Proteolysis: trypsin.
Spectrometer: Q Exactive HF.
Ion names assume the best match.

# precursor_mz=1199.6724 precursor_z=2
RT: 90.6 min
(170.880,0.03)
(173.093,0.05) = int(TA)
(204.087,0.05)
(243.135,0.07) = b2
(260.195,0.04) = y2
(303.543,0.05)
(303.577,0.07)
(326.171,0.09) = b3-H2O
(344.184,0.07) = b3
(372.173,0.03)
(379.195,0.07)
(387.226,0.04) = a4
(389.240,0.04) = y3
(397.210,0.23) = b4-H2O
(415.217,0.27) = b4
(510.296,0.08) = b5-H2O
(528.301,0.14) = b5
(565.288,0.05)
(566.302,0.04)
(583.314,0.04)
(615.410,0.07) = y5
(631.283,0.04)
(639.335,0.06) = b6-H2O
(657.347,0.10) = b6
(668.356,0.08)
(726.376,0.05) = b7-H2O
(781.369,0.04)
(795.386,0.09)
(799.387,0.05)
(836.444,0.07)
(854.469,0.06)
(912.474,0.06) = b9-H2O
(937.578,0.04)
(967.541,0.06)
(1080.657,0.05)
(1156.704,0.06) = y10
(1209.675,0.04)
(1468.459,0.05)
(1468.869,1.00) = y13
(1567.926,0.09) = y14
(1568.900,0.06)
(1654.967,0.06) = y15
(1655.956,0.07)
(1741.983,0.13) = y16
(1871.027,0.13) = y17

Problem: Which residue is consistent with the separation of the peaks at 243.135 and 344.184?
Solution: Taking the difference yields 101.049, in agreement with threonine (T), residue mass 101.048.

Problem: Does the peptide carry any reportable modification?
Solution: No.

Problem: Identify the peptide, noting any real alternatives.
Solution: EITAIESSVPSQLLESVLLELK
ID confidence: 0.99
Not ruled out: -

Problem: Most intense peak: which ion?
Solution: The ion observed at m/z 1468.869 is y13. It represents the last 13 residues (PSQLLESVLLELK), charge 1+.

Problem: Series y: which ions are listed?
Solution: y2, y3, y5, y10, y13, y14, y15, y16 and y17.

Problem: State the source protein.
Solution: Nuclear pore complex protein Nup155 (NUP155, A0A3Q1M9F3), residues 752 to 773.

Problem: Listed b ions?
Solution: b2, b3, b4, b5 and b6.